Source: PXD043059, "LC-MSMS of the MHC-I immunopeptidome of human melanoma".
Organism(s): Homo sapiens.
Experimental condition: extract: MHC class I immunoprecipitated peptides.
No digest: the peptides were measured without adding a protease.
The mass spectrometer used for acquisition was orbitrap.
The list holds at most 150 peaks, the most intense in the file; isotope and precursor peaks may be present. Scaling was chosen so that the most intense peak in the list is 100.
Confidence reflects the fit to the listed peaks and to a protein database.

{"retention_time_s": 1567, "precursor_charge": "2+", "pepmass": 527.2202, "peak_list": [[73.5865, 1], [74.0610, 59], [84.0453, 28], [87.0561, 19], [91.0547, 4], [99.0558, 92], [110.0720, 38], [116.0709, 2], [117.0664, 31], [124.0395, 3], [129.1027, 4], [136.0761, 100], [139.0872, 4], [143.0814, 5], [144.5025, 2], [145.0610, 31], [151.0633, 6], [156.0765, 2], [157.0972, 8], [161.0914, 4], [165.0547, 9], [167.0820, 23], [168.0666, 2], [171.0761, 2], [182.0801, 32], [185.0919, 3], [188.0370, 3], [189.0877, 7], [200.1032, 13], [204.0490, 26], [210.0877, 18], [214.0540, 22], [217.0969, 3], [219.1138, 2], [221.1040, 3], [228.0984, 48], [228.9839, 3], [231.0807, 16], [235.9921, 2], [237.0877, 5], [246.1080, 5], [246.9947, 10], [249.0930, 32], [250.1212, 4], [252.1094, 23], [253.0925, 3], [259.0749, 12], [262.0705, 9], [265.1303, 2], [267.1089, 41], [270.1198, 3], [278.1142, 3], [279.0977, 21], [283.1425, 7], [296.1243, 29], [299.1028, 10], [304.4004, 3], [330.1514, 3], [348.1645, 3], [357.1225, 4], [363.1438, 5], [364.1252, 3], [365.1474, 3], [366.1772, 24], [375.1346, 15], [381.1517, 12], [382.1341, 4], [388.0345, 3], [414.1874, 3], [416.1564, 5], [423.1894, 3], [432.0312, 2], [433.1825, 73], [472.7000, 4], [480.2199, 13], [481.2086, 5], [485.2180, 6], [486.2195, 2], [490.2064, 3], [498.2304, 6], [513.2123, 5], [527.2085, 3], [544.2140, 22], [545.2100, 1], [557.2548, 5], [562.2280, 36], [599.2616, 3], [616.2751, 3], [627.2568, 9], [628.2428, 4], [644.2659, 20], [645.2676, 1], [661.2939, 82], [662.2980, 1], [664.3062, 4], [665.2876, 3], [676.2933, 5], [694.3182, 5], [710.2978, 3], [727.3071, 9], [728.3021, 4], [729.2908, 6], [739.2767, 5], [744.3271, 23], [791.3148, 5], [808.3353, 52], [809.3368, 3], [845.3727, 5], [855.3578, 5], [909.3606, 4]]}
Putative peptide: GSTM[+15.9949]VEHNY - firm
Modifications: oxidation on M4
Calculated monoisotopic mass: 1052.4233 Da
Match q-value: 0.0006
Protein match: Discoidin, CUB and LCCL domain-containing protein 2 (DCBLD2, Q96PD2)
Location: 368-376
Precursor neutral mass: 1052.426 Da
Stretches of unproven order: G1-S2
Peak identities:
74.0610: immonium T
84.0453: immonium E-H2O
87.0561: immonium N
110.0720: immonium H
117.0664: a(2)+
136.0761: immonium Y
145.0610: b(2)+
161.0914: internal ST-CO
171.0761: internal ST-H2O
182.0801: y(1)+
189.0877: internal ST
228.0984: b(3)-H2O+
246.1080: b(3)+
252.1094: internal HN
267.1089: internal EH
278.1142: y(2)-H2O+
279.0977: y(2)-NH3+
296.1243: y(2)+
348.1645: internal VEH-H2O
363.1438: internal EHN-H2O
366.1772: internal VEH
375.1346: b(4)-H2O+
381.1517: internal EHN
416.1564: y(3)-NH3+
433.1825: y(3)+
480.2199: internal VEHN
513.2123: internal M[+15.9949]VEH
544.2140: y(4)-H2O+
557.2548: b(6)-CH4SO+
562.2280: y(4)+
644.2659: y(5)-NH3+
645.2676: y(5)-NH3+ 13C
661.2939: y(5)+
662.2980: y(5)+ 13C
694.3182: b(7)-CH4SO+
744.3271: y(6)-CH4SO+
808.3353: y(6)+
809.3368: y(6)+ 13C
845.3727: y(7)-CH4SO+